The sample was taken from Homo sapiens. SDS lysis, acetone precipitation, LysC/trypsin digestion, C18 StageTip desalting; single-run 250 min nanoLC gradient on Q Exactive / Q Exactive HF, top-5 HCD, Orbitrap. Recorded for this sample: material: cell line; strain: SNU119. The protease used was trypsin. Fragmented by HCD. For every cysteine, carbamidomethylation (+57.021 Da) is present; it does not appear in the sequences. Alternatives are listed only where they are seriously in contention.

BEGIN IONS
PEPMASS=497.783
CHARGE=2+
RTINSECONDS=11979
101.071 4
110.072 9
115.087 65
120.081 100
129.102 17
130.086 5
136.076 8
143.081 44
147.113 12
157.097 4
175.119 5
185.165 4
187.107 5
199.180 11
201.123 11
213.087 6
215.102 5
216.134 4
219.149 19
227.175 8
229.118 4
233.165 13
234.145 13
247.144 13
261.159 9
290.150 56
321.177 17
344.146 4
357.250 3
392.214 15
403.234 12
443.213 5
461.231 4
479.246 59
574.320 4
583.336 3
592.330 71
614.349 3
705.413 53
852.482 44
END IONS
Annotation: 115.087: a1, 120.081: imm(F), 129.102: y1-18, 130.086: y1-17, 143.081: b1, 147.113: y1, 199.180: internal LI-28, 201.123: internal IS, 216.134: y2-18, 227.175: internal LI, 233.165: internal FL-28, 234.145: y2, 261.159: internal FL, 290.150: b2, 321.177: y3, 392.214: y4, 403.234: b3, 461.231: y5-18, 479.246: y5, 574.320: y6-18, 592.330: y6, 705.413: y7, 852.482: y8
Best match: (+43.01)-VFLISASSK
Probability: 0.99
Monoisotopic mass: 993.5495 Da | Cleavages seen: 8 of 8